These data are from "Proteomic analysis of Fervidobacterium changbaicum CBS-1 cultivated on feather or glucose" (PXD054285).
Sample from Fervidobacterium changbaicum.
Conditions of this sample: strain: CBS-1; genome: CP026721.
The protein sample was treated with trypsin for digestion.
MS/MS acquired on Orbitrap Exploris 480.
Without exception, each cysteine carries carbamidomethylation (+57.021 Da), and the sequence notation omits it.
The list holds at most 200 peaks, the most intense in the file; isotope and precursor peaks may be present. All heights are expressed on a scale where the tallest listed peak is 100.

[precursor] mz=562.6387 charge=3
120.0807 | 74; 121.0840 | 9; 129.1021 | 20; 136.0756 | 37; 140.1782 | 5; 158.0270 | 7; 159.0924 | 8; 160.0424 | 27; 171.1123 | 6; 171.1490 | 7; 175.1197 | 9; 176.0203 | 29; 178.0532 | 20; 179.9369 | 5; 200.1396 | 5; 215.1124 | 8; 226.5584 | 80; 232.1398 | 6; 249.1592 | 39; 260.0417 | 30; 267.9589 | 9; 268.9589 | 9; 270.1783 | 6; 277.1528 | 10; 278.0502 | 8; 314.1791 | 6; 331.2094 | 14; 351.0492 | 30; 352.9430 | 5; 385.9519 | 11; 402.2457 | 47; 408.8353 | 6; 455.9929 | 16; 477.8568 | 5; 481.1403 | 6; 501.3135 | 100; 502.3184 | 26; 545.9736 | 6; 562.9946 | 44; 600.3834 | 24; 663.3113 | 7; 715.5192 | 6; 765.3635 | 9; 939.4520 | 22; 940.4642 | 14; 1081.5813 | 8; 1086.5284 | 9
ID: YIAKEYGNFVVAVGR
Estimated confidence: 99%
Modifications: none
Elemental formula: C79H120N20O21
Calculated monoisotopic mass: 1684.8937 Da
Precursor mass error: +0.3 ppm
Intensity explained: 51%
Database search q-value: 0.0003
From protein: Transketolase (CBS1_07350, A0AAE5XBJ7)
Residues: 456-470
Species: Fervidobacterium changbaicum
Observed mass: 1684.894 Da
Residues the ladder does not order: Y1-I2, A3-E5, Y6-N8
Ions assigned:
120.0807: immonium F
121.0840: immonium F iso1
136.0756: immonium Y
171.1123: int VA
175.1197: y1
200.1396: int AK
215.1124: y2-NH3
232.1398: y2
249.1592: a2
277.1528: b2
314.1791: y3-NH3
331.2094: y3
402.2457: y4
501.3135: y5
502.3184: y5 iso1
600.3834: y6
939.4520: b8
1081.5813: y10
1086.5284: b9